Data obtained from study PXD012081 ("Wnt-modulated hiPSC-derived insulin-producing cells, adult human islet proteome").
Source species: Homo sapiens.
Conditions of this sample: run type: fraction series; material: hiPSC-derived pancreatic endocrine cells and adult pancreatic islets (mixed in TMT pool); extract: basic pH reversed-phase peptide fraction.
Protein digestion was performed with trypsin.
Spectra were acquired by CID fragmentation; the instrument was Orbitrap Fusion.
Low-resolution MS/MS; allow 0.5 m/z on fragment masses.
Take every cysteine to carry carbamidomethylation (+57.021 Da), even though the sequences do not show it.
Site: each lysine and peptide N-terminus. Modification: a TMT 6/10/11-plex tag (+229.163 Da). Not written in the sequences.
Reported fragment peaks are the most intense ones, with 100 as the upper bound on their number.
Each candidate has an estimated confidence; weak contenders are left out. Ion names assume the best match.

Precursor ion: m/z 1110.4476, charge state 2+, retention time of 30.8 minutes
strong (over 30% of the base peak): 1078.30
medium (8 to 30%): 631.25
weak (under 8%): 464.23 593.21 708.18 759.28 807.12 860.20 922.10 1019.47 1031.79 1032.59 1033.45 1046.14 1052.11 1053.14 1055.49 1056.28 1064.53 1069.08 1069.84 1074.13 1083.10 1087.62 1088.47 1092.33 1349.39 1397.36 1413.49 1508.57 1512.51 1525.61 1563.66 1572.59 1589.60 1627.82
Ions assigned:
y4 593.21
y5 708.18
y6 807.12
y12 1589.60
b4 631.25
b10 1413.49
b12 1627.82
y12-NH3 1572.59
Assignment: ASQDQTM[Oxidation]CMDVDECER (0.70); ASQDQTMCM[Oxidation]DVDECER (0.30)
Too few site-determining ions to place the modification firmly.
Protein: Fibrillin-2 (FBN2, P35556); Residues: 1925-1940; Species: Homo sapiens; Neutral mass: 2218.881 Da